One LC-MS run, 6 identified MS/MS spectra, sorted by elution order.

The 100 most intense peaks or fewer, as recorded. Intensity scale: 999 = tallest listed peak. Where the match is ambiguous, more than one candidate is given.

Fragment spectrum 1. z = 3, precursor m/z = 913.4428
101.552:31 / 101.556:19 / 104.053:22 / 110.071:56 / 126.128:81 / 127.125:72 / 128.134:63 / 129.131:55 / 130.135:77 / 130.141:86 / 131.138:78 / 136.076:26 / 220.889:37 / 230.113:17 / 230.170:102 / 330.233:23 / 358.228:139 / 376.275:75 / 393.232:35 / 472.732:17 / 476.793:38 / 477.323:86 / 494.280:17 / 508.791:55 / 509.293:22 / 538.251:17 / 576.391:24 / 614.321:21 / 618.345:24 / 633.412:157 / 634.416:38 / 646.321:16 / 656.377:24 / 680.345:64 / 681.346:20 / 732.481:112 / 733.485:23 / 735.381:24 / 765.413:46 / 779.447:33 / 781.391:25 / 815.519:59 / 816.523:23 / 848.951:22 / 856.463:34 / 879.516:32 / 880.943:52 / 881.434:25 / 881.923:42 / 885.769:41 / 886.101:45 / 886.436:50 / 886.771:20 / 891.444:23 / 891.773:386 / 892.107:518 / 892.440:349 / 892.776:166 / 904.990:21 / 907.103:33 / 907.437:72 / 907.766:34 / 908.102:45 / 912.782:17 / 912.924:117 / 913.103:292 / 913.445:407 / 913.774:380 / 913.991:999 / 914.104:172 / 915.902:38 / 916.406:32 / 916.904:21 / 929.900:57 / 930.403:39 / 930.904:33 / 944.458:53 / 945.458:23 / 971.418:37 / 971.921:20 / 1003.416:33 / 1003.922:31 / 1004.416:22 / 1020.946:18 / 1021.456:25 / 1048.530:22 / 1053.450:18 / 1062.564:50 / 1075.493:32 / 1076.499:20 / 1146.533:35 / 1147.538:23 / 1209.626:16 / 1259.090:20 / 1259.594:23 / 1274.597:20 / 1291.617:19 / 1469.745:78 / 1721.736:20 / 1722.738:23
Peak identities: 376.275 y1 +K(+229.16), 477.323 y2 +T, 576.391 y3 +V, 633.412 y4 +G, 732.481 y5 +V, 879.516 y6 +M(+15.99), 508.791 y7^2+ +H, 646.321 y9^2+ +C(+57.02)D, 393.232 b1 +(+229.16)-Y, 494.280 b2 +T, 680.345 b4 +AD, 781.391 b5 +T, 944.458 b6 +Y, 1075.493 b7 +M, 1146.533 b8 +A, 1274.597 b9 +Q, 1721.736 b13, 929.900 b14^2+ +H, 1003.416 b15^2+ +M(+15.99), 358.228 y5-NH3^2+, 815.519 y6-CH4SO, 476.793 y7-CH4SO^2+, 614.321 y9-CH4SO^2+, 891.773 precursor-CH4SO^3+, 907.103 precursor-H2O^3+, 907.437 precursor-NH3^3+, 913.103 precursor^3+, 230.113 internal-QT, 104.053 immonium M, 110.071 immonium H, 136.076 immonium Y, 230.170 whole tag, 126.128 tag reporter, 127.125 tag reporter, 128.134 tag reporter, 129.131 tag reporter, 130.135 tag reporter, 130.141 tag reporter, 131.138 tag reporter, 509.293 y7^2+ isotope, 634.416 y4 isotope, 681.346 b4 isotope, 733.485 y5 isotope, 816.523 y6-CH4SO isotope, 892.107 precursor-CH4SO^3+ isotope, 892.440 precursor-CH4SO^3+ 2nd isotope, 892.776 precursor-CH4SO^3+ 3rd isotope, 907.766 precursor-NH3^3+ isotope, 908.102 precursor-NH3^3+ 2nd isotope, 913.445 precursor^3+ isotope, 913.774 precursor^3+ 2nd isotope, 914.104 precursor^3+ 3rd isotope, 930.403 b14^2+ isotope, 930.904 b14^2+ 2nd isotope, 945.458 b6 isotope, 1003.922 b15^2+ isotope, 1004.416 b15^2+ 2nd isotope, 1076.499 b7 isotope, 1147.538 b8 isotope, 1722.738 b13 isotope
Putative IDs: {"(+229.16)-YTADTYMAQTAC(+57.02)DHM(+15.99)VGVTK(+229.16) picked at isotope +1": "almost certain"}
Molecular formula: C111[13C]8H187N27[15N]2O38S3
Cleavages seen: 16 of 19
Source protein: Glutamate synthase (NADPH), homotetrameric (gltA, A0A6P1ZBI1)
Precursor neutral mass: 2737.307 Da (M+1 peak)

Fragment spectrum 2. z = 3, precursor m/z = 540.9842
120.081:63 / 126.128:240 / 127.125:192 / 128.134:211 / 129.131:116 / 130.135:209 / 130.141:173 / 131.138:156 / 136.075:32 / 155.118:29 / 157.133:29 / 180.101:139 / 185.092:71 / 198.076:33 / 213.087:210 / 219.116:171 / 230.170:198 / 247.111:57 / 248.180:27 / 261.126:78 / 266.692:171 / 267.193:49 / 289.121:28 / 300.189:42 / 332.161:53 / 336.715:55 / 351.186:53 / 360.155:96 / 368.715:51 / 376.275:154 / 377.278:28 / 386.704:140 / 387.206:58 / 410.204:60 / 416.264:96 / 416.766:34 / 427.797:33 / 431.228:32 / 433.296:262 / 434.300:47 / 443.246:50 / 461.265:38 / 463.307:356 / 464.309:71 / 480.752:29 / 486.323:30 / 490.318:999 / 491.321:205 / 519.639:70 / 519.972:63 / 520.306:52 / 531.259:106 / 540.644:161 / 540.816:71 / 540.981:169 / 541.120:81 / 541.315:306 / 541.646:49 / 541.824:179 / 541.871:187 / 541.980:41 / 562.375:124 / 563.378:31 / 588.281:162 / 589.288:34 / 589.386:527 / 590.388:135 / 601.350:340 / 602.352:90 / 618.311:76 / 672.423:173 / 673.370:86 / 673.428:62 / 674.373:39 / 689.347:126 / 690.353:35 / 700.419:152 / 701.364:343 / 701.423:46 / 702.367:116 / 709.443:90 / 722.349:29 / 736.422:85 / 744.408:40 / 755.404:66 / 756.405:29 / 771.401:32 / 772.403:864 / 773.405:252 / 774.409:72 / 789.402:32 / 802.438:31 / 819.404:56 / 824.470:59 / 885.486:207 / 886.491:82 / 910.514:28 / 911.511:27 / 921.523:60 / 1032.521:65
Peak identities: 376.275 y1 +K(+229.16), 463.307 y2 +S, 562.375 y3 +V, 709.443 y4 +F, 824.470 y5 +D, 921.523 y6 +P, 461.265 y6^2+, 486.323 b3 +K(+229.16)GA, 601.350 b4 +D, 700.419 b5 +V, 672.423 a5, 540.981 precursor^3+, 120.081 immonium F, 230.170 whole tag, 126.128 tag reporter, 127.125 tag reporter, 128.134 tag reporter, 129.131 tag reporter, 130.135 tag reporter, 130.141 tag reporter, 131.138 tag reporter, 377.278 y1 isotope, 464.309 y2 isotope, 541.315 precursor^3+ isotope, 541.646 precursor^3+ 2nd isotope, 541.980 precursor^3+ 3rd isotope, 563.378 y3 isotope, 602.352 b4 isotope, 673.428 a5 isotope, 701.423 b5 isotope
Putative IDs: {"K(+229.16)GADVPDFVSK(+229.16)": "almost certain"}
Molecular formula: C68[13C]8H123N15[15N]2O21
Cleavages seen: 8 of 10
Source protein: Pyruvate:ferredoxin oxidoreductase (nifJ, A0ABX6NC80)
Precursor neutral mass: 1619.931 Da

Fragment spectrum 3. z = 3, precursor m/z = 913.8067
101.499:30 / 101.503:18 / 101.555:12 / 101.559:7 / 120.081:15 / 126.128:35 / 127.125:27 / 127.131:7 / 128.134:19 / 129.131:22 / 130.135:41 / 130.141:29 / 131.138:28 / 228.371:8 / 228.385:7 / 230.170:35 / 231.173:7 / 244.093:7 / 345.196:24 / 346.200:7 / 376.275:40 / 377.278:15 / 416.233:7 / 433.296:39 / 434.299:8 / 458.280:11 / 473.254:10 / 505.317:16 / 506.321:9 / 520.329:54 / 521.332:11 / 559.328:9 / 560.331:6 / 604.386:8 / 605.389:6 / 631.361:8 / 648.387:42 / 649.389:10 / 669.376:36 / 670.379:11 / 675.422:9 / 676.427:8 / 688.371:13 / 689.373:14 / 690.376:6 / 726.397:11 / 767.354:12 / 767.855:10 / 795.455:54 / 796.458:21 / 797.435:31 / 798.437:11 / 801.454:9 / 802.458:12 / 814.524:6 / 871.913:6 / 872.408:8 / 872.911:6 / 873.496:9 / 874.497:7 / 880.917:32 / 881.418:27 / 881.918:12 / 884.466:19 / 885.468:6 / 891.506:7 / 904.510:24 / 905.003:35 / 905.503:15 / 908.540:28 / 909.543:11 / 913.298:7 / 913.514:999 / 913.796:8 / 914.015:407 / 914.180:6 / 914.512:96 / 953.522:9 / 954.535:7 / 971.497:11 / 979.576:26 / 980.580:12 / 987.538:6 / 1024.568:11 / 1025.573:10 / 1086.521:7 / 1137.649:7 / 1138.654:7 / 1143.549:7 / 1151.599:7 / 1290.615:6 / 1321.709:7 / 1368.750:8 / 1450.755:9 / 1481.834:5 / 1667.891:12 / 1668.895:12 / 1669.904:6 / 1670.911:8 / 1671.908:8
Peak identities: 376.275 y1 +K(+229.16), 433.296 y2 +G, 520.329 y3 +S, 648.387 y4 +Q, 795.455 y5 +F, 908.540 y6 +L, 979.576 y7 +A, 345.196 b1 +(+229.16)-D, 416.233 b2 +A, 473.254 b3 +G, 669.376 b5 +PV, 726.397 b6 +G, 797.435 b7 +A, 884.466 b8 +S, 971.497 b9 +S, 1086.521 b10 +N(+0.98), 1143.549 b11 +G, 1290.615 b12 +F, 631.361 y4-NH3, 891.506 y6-NH3, 244.093 internal-NE, 120.081 immonium F, 230.170 whole tag, 126.128 tag reporter, 127.125 tag reporter, 127.131 tag reporter, 128.134 tag reporter, 129.131 tag reporter, 130.135 tag reporter, 130.141 tag reporter, 131.138 tag reporter, 231.173 whole tag isotope, 346.200 b1 isotope, 377.278 y1 isotope, 434.299 y2 isotope, 521.332 y3 isotope, 649.389 y4 isotope, 670.379 b5 isotope, 796.458 y5 isotope, 798.437 b7 isotope, 885.468 b8 isotope, 909.543 y6 isotope, 980.580 y7 isotope
Putative IDs: {"(+229.16)-DAGPVGASSN(+0.98)GFNENLALFQSGK(+229.16)": "almost certain"}
Molecular formula: C114[13C]8H189N29[15N]2O40
Cleavages seen: 18 of 22
Precursor neutral mass: 2738.398 Da

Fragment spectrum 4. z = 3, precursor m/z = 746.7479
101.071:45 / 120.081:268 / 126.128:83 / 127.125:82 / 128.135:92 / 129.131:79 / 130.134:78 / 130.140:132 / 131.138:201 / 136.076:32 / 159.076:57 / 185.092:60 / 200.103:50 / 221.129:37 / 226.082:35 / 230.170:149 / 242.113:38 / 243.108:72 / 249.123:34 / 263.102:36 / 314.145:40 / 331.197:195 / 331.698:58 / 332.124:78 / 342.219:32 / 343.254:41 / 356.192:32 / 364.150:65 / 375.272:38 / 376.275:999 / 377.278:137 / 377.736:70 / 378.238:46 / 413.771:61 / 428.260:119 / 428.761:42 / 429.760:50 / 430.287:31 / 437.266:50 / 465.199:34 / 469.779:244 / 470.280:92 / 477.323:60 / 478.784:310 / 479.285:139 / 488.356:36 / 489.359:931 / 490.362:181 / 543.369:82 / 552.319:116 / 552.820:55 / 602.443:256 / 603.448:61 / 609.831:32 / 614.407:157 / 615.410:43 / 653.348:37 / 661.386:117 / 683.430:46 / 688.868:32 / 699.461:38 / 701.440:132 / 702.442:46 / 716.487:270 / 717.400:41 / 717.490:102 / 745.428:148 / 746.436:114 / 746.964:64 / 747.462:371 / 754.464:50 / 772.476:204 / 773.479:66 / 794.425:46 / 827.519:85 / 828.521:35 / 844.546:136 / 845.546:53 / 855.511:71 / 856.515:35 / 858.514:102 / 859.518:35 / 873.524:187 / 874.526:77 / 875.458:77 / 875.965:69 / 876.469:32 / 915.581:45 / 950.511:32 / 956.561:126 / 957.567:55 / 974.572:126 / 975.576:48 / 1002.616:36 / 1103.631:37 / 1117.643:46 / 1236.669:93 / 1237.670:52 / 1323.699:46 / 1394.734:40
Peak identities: 376.275 y1 +K(+229.16), 477.323 y2 +T, 794.425 y4 +DW(+15.99), 950.511 y6 +GV, 858.514 b6, 661.386 y3-H2O, 331.197 y3-H2O^2+, 230.170 whole tag, 126.128 tag reporter, 127.125 tag reporter, 128.135 tag reporter, 129.131 tag reporter, 130.134 tag reporter, 130.140 tag reporter, 131.138 tag reporter, 331.698 y3-H2O^2+ isotope, 377.278 y1 isotope, 859.518 b6 isotope
Putative IDs: {"(+229.16)-TTALEILDTTGVDW(+15.99)TK(+229.16)": "highly likely"}
Molecular formula: C94[13C]8H166N20[15N]2O33
Cleavages seen: 5 of 15
Source protein: Small ribosomal subunit protein uS13 (rpsM, A0A6P1ZCU5)
Precursor neutral mass: 2237.222 Da

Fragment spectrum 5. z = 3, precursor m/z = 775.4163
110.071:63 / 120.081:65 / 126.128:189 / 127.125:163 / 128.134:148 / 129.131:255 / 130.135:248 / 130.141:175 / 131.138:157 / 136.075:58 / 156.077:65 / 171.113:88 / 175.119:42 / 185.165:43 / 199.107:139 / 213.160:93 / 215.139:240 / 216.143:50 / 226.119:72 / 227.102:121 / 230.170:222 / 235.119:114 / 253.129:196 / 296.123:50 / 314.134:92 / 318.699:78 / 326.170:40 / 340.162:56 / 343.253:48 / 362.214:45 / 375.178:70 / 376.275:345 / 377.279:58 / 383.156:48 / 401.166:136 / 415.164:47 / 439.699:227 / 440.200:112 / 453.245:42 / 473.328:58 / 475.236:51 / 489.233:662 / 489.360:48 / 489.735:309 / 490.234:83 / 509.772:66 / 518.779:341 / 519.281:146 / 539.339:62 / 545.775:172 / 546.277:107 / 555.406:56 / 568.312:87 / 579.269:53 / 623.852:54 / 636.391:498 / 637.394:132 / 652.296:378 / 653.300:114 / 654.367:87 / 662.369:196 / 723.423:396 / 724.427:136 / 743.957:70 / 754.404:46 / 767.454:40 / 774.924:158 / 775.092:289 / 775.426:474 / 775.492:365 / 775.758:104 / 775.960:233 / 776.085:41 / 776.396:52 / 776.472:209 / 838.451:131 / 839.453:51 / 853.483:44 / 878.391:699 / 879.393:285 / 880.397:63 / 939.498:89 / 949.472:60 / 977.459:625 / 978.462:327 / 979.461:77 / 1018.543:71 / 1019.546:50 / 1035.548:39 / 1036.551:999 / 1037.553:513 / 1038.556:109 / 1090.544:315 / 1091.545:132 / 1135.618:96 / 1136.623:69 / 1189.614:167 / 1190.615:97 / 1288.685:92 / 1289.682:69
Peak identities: 376.275 y1 +K(+229.16), 539.339 y2 +Y, 636.391 y3 +P, 318.699 y3^2+, 723.423 y4 +S, 362.214 y4^2+, 838.451 y5 +D, 939.498 y6 +T, 1036.551 y7 +P, 518.779 y7^2+, 1135.618 y8 +V, 568.312 y8^2+, 652.296 b3 +(+229.16)-C(+57.02)FD, 878.391 b5 +PE, 977.459 b6 +V, 1090.544 b7 +L, 1189.614 b8 +V, 1288.685 b9 +V, 1018.543 y7-H2O, 509.772 y7-H2O^2+, 171.113 internal-PT-CO, 185.165 internal-VL-CO, 199.107 internal-PT, 213.160 internal-VL, 227.102 internal-PE, 296.123 internal-PTD-H2O, 314.134 internal-PTD, 326.170 internal-PEV, 401.166 internal-PTDS, 637.394 internal-PEVLVV, 120.081 immonium F, 136.075 immonium Y, 230.170 whole tag, 126.128 tag reporter, 127.125 tag reporter, 128.134 tag reporter, 129.131 tag reporter, 130.135 tag reporter, 130.141 tag reporter, 131.138 tag reporter, 377.279 y1 isotope, 519.281 y7^2+ isotope, 653.300 b3 isotope, 724.427 y4 isotope, 839.453 y5 isotope, 879.393 b5 isotope, 880.397 b5 2nd isotope, 978.462 b6 isotope, 979.461 b6 2nd isotope, 1019.546 y7-H2O isotope, 1037.553 y7 isotope, 1038.556 y7 2nd isotope, 1091.545 b7 isotope, 1136.623 y8 isotope, 1190.615 b8 isotope, 1289.682 b9 isotope
Putative IDs: {"(+229.16)-C(+57.02)FDPEVLVVPTDSPYK(+229.16)": "almost certain"}
Molecular formula: C101[13C]8H168N20[15N]2O31S
Cleavages seen: 12 of 15
Source protein: Tripartite tricarboxylate transporter substrate binding protein (DQK91_02585, A0A6P1ZQS4)
Precursor neutral mass: 2323.227 Da

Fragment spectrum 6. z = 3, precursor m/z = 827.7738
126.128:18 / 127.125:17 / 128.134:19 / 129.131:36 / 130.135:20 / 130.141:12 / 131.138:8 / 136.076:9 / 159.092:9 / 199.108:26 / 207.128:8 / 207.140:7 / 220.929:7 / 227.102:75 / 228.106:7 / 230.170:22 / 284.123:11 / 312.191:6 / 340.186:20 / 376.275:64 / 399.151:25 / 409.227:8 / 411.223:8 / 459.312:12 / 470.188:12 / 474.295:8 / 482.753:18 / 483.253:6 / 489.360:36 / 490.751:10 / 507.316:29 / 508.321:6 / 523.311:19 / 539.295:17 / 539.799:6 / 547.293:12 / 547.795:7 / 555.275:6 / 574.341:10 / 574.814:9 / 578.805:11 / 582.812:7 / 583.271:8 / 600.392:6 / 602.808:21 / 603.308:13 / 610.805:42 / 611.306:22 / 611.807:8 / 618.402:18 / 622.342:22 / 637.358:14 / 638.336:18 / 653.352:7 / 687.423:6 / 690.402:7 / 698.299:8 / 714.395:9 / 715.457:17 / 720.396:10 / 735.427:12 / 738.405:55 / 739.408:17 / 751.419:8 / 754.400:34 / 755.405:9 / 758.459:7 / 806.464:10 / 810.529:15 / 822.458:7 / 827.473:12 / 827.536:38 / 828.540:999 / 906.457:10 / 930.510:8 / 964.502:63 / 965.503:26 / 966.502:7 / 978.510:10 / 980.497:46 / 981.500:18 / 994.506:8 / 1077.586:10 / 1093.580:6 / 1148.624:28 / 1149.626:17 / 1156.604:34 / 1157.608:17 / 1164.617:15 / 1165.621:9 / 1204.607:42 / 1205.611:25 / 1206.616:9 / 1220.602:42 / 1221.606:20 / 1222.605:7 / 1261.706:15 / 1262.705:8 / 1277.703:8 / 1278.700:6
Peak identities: 376.275 y1 +K(+229.16), 507.316 y2 +M, 622.342 y3 +D, 735.427 y4 +L, 806.464 y5 +A, 978.510 y7 +GD, 1220.602 y9 +P(+15.99)E, 610.805 y9^2+, 474.295 b2 +(+229.16)-MI, 637.358 b3 +Y, 738.405 b4 +T, 964.502 b6 +PE, 1077.586 b7 +I, 1148.624 b8 +A, 1261.706 b9 +L, 720.396 b4-H2O, 340.186 internal-PEI, 411.223 internal-PEIA, 136.076 immonium Y, 230.170 whole tag, 126.128 tag reporter, 127.125 tag reporter, 128.134 tag reporter, 129.131 tag reporter, 130.135 tag reporter, 130.141 tag reporter, 131.138 tag reporter, 508.321 y2 isotope, 611.306 y9^2+ isotope, 611.807 y9^2+ 2nd isotope, 739.408 b4 isotope, 965.503 b6 isotope, 966.502 b6 2nd isotope, 1149.626 b8 isotope, 1221.606 y9 isotope, 1222.605 y9 2nd isotope, 1262.705 b9 isotope
Putative IDs: {"(+229.16)-MIYTPEIALP(+15.99)EGDALDMK(+229.16)": "highly likely"}
Molecular formula: C105[13C]8H183N21[15N]2O34S2
Cleavages seen: 13 of 17
Source protein: DUF4198 domain-containing protein (DQK91_18590, A0A6P1ZCS2)
Precursor neutral mass: 2480.300 Da

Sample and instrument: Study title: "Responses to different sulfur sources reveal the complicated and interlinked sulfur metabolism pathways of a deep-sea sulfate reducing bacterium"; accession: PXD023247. The sample analysed here came from Oceanidesulfovibrio marinus. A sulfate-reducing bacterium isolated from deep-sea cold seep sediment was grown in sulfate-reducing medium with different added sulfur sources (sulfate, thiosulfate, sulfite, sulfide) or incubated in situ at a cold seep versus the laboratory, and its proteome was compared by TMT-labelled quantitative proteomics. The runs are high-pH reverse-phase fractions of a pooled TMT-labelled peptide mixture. Proteins were subjected to digestion with trypsin. The mass spectrometer used was Q Exactive Plus, with HCD as the fragmentation method.